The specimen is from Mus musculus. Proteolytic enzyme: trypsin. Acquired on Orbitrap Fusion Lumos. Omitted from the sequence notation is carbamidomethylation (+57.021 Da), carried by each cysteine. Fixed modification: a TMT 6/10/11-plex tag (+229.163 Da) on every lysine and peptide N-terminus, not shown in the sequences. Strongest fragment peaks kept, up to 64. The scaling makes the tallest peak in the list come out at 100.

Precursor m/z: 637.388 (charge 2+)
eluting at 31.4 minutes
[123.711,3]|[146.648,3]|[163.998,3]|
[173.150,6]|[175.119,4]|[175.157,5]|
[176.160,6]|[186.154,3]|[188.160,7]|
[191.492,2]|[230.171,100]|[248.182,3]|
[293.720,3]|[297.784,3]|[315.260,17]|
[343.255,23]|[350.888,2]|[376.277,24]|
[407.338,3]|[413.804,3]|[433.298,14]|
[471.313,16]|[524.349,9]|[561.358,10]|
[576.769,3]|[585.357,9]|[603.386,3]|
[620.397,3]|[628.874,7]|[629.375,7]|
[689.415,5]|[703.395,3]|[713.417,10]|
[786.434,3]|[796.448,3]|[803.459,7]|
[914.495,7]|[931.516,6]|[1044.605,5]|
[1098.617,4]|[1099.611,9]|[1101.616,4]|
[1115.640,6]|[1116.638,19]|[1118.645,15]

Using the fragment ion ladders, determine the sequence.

Precursor m/z 637.388 at 2+ works out to 1272.761 Da neutral mass.

y ions read from the C-terminal end; the starting point is water plus a proton (19.018):
y1 376.277: +357.259 = K(+229.16)
y2 433.298: +57.021 = G
y3 561.358: +128.060 = Q
y4 689.415: +128.057 = Q
y5 803.459: +114.044 = N
y6 931.516: +128.057 = Q
MH+ exceeds the last y ion by 342.25, corresponding to L/I with the terminal +229.16

b series, read from the N-terminus, starting from a proton (1.007):
b1 343.255: +342.248 = L/I with the terminal +229.16
b2 471.313: +128.058 = Q
b3 585.357: +114.044 = N
b4 713.417: +128.060 = Q
From the final b ion to the full peptide (MH+, water subtracted): 542.34 = unidentified residues

The peptide that matches is LQNQQGK, with a calculated mass of 1272.756 Da. Caveat: nothing in these steps tells L from I.

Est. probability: 99%
Ion assignments:
- 376.277: y(1) +K
- 433.298: y(2) +G
- 561.358: y(3) +Q
- 689.415: y(4) +Q
- 803.459: y(5) +N
- 931.516: y(6) +Q
- 343.255: b(1) +L
- 471.313: b(2) +Q
- 585.357: b(3) +N
- 713.417: b(4) +Q
- 786.434: y(5)-NH3
- 914.495: y(6)-NH3
- 315.260: a(1)
- 628.874: p-NH3²⁺
- 230.171: intact tag
- 629.375: p-NH3²⁺ isotope